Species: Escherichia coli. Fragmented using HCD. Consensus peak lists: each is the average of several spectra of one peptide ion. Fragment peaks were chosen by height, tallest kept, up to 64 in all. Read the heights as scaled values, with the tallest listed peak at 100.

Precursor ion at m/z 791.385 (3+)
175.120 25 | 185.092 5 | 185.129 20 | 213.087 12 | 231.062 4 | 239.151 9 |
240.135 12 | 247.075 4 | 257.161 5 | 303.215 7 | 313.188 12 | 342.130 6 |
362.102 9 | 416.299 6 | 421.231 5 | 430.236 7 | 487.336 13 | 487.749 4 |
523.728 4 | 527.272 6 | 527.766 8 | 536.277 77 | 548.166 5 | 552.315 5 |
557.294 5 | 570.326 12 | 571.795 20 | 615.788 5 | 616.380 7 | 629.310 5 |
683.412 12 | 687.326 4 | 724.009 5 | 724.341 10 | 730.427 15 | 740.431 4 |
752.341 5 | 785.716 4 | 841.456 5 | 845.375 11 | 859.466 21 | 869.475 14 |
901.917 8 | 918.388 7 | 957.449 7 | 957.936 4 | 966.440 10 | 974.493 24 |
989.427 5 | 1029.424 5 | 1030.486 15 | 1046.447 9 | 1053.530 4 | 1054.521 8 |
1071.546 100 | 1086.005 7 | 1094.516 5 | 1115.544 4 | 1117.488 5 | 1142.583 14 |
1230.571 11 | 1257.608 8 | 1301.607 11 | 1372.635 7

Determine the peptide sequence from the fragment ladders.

The precursor, m/z 791.385 with charge state 3+, has neutral mass 2371.133 Da.

Reading the y ions from the C-terminus, with water plus a proton (19.018) as the start:
y1 175.120: +156.102 = R
y2 303.215: +128.095 = K
y3 416.299: +113.084 = L/I
y4 487.336: +71.037 = A
y5 616.380: +129.044 = E
y6 730.427: +114.047 = N
y7 859.466: +129.039 = E
y8 974.493: +115.027 = D
y9 1071.546: +97.053 = P
y10 1142.583: +71.037 = A
y11 1257.608: +115.025 = D
y12 1372.635: +115.027 = D
From the final y ion to the whole peptide (MH+): 999.51 = a gap, left open

Here is the b series, read from the N-terminus and starting from a proton (1.007):
b2 185.129: +184.122 = perhaps A + L/I (order unknown)
b3 313.188: +128.059 = Q
b5 570.326: +257.138 = perhaps E + K, or R + T (order unknown)
b6 683.412: +113.086 = L/I
b7 740.431: +57.019 = G
b8 869.475: +129.044 = E
b10 1115.544: +246.069 = perhaps D + M (order unknown)
b11 1230.571: +115.027 = D
b12 1301.607: +71.036 = A

From b 869.475, y 1372.635 and the neutral mass: 131.04 = M

Reading, N- to C-terminus: [184.122 Da]Q[257.138 Da]LGEMDDAPDENEALKR (unresolved stretches are given as masses). Mass does not tell L from I, so L stands for either.

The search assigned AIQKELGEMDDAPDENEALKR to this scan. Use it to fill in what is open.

Gap 184.122 -> AI (184.121)
Gap 257.138 -> KE (257.138)
Peptide mass: 2371.133 Da (calculated).

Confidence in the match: high
Explained peaks: y9 = 1071.546, y9^2+ = 536.277, y1 = 175.120, y8 = 974.493, y7 = 859.466, y10^2+ = 571.795, b2 = 185.129, y6 = 730.427, y18^2+ = 1030.486, y10 = 1142.583, b8 = 869.475, y4 = 487.336, b6 = 683.412, b3 = 313.188, b5 = 570.326, internal-PD = 213.087, y15^2+ = 845.375, b11 = 1230.571, b12 = 1301.607, y17^2+ = 966.440, internal-MDD = 362.102, y11 = 1257.608, y16^2+ = 901.917, y9-NH3^2+ = 527.766, y9-NH3 = 1054.521, y19-NH3^2+ = 1086.005, y2 = 303.215, y7^2+ = 430.236, y5 = 616.380, y12 = 1372.635, y3 = 416.299, internal-PDE = 342.130, y9-H2O^2+ = 527.272, b5-H2O = 552.315, internal-PD-CO = 185.092, y7-H2O = 841.456, y11^2+ = 629.310, internal-QK = 257.161, y13^2+ = 752.341, y19^2+ = 1094.516, b11^2+ = 615.788, y7-H2O^2+ = 421.231, b7 = 740.431, y18^3+ = 687.326, y9-H2O = 1053.530, b10 = 1115.544, parent-NH3^3+ = 785.716, internal-DD = 231.062, y8^2+ = 487.749, internal-MD = 247.075